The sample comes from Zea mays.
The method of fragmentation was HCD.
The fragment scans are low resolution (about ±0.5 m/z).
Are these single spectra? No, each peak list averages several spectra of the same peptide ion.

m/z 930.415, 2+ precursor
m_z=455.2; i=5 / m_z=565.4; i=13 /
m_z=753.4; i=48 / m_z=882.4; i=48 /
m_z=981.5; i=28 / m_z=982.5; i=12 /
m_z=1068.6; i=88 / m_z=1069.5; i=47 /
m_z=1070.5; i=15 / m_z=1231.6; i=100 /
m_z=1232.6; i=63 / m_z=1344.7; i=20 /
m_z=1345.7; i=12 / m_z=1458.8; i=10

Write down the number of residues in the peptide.
The peptide has 16 residues.

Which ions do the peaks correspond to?
y4: 565.4
y6: 753.4
y7: 882.4
y8: 981.5
y8 isotope: 982.5
y9: 1068.6
y9 isotope: 1069.5
y10: 1231.6
y10 isotope: 1232.6
y11: 1344.7
y11 isotope: 1345.7
y12: 1458.8

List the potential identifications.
{"SAENNLYSVEGMQFDR": "high"}

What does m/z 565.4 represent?
m/z 565.4 = y4; the last 4 residues (QFDR), charge 1+.